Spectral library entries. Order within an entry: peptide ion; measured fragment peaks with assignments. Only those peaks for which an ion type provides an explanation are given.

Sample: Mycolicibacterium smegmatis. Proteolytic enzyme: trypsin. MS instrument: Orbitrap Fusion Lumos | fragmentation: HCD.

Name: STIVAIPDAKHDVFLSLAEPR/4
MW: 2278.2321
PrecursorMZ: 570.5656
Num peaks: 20
161.091 19 a2
171.112 14 internal VA
185.164 20 internal IV-CO
189.086 31 b2
213.158 19 internal IV
272.170 88 y2
284.159 43 b3-H2O
284.196 34 internal IVA
302.170 14 b3
397.279 9 internal IVAI
401.212 16 y3
454.264 14 b5-H2O
472.249 84 y4
585.333 47 y5
672.364 100 y6
785.448 18 y7
839.442 14 b16-NH3(2+)
904.489 7 b17(2+)
932.517 21 y8
1283.675 10 y11
Confidence in the match: confident

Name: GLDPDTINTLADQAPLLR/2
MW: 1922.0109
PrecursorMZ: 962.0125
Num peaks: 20
175.118 17 y1
213.086 26 internal DP
296.122 20 internal PDT-H2O
314.133 49 internal PDT
498.337 55 y4
569.373 18 y5
694.332 13 b7-H2O
697.432 49 y6
712.347 17 b7
812.458 42 y7
819.440 47 y15(2+)
883.495 83 y8
996.580 34 y9
997.584 35 y9 isotope
1097.620 27 y10
1193.662 16 y11-H2O
1194.651 18 y11-NH3
1211.666 100 y11
1324.743 36 y12
1425.807 21 y13
Confidence in the match: confident

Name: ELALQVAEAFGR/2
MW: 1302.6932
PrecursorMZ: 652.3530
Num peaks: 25
157.133 7 internal LA-CO
185.127 14 internal LA
215.138 39 a2
232.139 17 y2
242.149 15 internal LQ
243.133 29 b2
296.159 16 b3-H2O
313.186 10 internal ALQ
314.170 41 b3
379.207 17 y3
409.244 12 b4-H2O
427.249 7 b4
430.222 10 y8-H2O(2+)
450.245 27 y4
537.303 12 b5-H2O
555.314 6 b5
579.286 30 y5
636.369 14 b6-H2O
650.323 100 y6
749.390 99 y7
859.439 9 y8-H2O
860.425 25 y8-NH3
877.448 84 y8
990.530 22 y9
1061.568 16 y10
Confidence in the match: confident

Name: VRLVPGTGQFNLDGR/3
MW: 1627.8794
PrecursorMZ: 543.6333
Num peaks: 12
186.086 19 internal GQ
232.139 55 y2
347.166 44 y3
460.249 31 y4
468.327 100 b4
574.289 70 y5
622.398 25 b6
721.357 97 y6
723.448 30 b7
780.472 31 b8
849.425 23 y7
908.530 49 b9
Confidence in the match: confident